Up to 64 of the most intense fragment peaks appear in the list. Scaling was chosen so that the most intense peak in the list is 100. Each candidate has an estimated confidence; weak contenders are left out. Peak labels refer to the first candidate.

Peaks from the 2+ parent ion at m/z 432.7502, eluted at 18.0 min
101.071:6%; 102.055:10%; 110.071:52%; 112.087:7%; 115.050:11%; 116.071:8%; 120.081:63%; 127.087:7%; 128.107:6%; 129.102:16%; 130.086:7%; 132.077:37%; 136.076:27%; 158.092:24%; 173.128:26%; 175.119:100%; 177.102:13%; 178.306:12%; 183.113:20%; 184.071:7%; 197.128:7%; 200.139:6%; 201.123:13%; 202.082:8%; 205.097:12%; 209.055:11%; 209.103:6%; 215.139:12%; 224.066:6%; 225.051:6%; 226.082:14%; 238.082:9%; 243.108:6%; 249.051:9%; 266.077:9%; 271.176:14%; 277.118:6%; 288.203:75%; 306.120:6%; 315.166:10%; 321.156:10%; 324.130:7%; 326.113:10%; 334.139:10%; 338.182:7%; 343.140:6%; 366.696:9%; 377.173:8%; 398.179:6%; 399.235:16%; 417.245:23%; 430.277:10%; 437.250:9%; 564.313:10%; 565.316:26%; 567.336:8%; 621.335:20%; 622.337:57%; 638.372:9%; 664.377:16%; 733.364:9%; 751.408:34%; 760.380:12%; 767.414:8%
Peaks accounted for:
  175.119 y1+ +R
  338.182 y2+ +Y
  437.250 y3+ +V
  664.377 y5+ +NI
  751.408 y6+ +S
  201.123 b2+ +IS
  315.166 b3+ +N
  158.092 y1-NH3+
  321.156 y2-NH3+
  183.113 b2-H2O+
  173.128 a2+
  112.087 imm(R-NH3)
  136.076 imm(Y)
Plausible peptides:
- ISNIVYR | 0.95
Modifications: none
Chemical formula: C39H65N11O11
Calculated mass: 863.4865 Da
Precursor error: -0.8 ppm
Measured neutral mass: 863.486 Da
Likely interfering peptide: VTSLEEAHALAR/3 at m/z 432.90, with y4+ 430.277, y5+ 567.336, y6+ 638.372, y7+ 767.414

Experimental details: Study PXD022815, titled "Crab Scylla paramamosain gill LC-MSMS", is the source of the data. The biological source of the sample is Scylla paramamosain. Proteins were subjected to digestion with trypsin. Spectra were acquired by HCD fragmentation; the instrument was Orbitrap Fusion Lumos.